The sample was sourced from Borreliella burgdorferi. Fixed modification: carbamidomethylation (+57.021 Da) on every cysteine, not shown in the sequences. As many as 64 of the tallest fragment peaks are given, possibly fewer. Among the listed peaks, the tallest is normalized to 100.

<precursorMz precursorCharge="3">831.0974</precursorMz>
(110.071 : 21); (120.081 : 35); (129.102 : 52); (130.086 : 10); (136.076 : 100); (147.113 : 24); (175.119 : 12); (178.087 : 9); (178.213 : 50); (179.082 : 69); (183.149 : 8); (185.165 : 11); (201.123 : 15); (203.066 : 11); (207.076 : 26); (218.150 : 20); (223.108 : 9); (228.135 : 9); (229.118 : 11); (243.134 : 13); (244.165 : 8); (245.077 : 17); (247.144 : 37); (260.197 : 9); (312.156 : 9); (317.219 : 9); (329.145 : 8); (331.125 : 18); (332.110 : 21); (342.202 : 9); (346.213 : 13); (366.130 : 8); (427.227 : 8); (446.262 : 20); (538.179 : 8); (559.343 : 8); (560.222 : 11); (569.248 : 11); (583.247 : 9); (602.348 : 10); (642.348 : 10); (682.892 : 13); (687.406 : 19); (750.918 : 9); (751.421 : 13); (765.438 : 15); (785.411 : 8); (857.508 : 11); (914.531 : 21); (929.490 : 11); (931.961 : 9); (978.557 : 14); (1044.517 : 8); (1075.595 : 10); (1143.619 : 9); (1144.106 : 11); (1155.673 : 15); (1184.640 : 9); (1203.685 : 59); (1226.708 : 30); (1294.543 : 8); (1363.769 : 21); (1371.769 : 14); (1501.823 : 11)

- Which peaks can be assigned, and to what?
  y1 147.113
y2 218.150
y3 317.219
y4 446.262
y5 559.343
y7 687.406
y9 857.508
y10 914.531
y13 1155.673
y14 1226.708
y15 1363.769
y16++ 750.918
y23++ 1143.619
y1-H2O 129.102
y1-NH3 130.086
y2-NH3 201.123
a1 178.087
int GLG 228.135
int SDE 332.110
int IDI 342.202
imm(H) 110.071
imm(Y) 136.076
y16++ isotope 751.421
y23++ isotope 1144.106

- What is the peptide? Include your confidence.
  [+42.0106]-YSDEIDIIHHAAGLGGIGAIEVAK
Confidence: 99%

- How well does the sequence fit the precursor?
  The deviation from the calculated m/z of 831.0991 is -2.0 ppm.

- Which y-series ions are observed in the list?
  y1, y2, y3, y4, y5, y7, y9, y10, y13, y14, y15, y16 and y23.

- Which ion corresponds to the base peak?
  Peak m/z 136.076 -> imm(Y): the immonium ion of tyrosine.

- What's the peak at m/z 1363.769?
  mz=1363.769; ion=y15; description=the last 15 residues (HAAGLGGIGAIEVAK), charge 1+